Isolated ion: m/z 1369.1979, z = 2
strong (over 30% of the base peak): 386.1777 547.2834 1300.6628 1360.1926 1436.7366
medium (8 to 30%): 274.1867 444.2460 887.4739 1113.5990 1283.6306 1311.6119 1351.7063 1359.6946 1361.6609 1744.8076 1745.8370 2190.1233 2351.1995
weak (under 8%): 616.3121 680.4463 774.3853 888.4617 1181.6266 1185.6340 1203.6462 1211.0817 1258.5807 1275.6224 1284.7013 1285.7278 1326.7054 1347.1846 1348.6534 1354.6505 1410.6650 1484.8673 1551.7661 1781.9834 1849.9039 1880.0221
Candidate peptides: {"RNDFQLIGIQDGYLSLLQDSGEVR selected as M+1": "high"}
Elemental formula: C119H190N34O40
Share of listed intensity explained: 71%
Protein: Eukaryotic translation initiation factor 5A-1 (EIF5A, P63241)
Residues: 86-109
Organism: Homo sapiens
Observed mass: 2736.381 Da (M+1 peak)
Marked peaks: {"y2+": 274.1867, "b3+": 386.1777, "y5+": 547.2834, "b6+": 774.3853, "b7+": 887.4739, "b10+": 1185.6340, "b11-NH3+": 1283.6306, "b11+": 1300.6628, "precursor-H2O++": 1359.6946, "precursor-NH3++": 1360.1926, "y13+": 1436.7366, "y14+": 1551.7661, "b19+": 2190.1233, "y21+": 2351.1995}

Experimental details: Sample source (organism): Homo sapiens. The sample: material: cell lysate tryptic digest; method: 1D RP UHPLC-MS/MS, 240 min gradient. Digestion enzyme: trypsin. Tandem mass spectra were obtained by HCD.